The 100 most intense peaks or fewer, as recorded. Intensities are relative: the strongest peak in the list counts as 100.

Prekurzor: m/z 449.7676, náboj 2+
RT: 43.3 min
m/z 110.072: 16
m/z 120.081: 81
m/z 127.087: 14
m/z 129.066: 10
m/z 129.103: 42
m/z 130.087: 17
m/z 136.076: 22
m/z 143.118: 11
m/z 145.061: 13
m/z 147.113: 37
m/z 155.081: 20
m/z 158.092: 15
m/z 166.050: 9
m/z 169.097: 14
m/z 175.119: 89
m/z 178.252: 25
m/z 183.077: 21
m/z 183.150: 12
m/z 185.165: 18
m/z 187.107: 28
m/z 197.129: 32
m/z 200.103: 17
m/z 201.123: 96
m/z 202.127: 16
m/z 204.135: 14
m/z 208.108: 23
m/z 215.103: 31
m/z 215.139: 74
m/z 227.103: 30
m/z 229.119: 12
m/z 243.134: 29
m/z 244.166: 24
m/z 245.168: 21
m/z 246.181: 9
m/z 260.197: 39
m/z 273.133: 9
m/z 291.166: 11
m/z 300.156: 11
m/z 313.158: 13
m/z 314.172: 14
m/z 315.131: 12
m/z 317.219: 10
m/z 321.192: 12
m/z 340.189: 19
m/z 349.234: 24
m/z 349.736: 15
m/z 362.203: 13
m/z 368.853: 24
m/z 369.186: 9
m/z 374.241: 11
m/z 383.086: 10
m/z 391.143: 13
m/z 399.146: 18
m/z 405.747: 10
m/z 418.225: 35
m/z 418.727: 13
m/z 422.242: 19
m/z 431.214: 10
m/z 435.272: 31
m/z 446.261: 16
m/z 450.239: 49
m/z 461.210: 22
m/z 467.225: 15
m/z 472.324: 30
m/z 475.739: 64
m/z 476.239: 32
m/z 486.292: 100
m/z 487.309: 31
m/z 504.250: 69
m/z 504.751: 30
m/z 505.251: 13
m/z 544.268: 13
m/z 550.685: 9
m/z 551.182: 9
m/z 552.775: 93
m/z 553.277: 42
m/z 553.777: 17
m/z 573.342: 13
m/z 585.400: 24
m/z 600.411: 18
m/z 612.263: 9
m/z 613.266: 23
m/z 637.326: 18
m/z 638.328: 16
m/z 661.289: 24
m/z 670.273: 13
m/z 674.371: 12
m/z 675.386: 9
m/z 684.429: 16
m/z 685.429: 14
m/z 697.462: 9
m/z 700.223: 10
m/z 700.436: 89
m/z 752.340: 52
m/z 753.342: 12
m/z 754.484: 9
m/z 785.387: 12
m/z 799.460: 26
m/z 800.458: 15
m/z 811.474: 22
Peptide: VDVVPEIK, probability 90%
Formula: C41H71N9O13; Monoisotopic mass: 897.5171 Da; Precursor mass error: +3.9 ppm; Explained intensity: 15%; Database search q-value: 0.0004; Precursor neutral mass: 897.521 Da; Order not shown by the fragments: P5-E6
Assigned peaks:
y4	486.292
y1-H2O	129.103
y2	260.197
y1	147.113
b2	215.103
a2	187.107
y7	799.460
y1-NH3	130.087
y6	684.429
y7 iso1	800.458
b3	314.172
y6 iso1	685.429

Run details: Organism: Moorella thermoacetica ATCC 39073. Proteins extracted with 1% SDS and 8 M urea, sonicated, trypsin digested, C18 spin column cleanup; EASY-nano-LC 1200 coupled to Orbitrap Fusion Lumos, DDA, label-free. Experimental condition: strain: ATCC 39073. Protease: trypsin. Spectra were acquired by HCD fragmentation; the instrument was Orbitrap Fusion Lumos.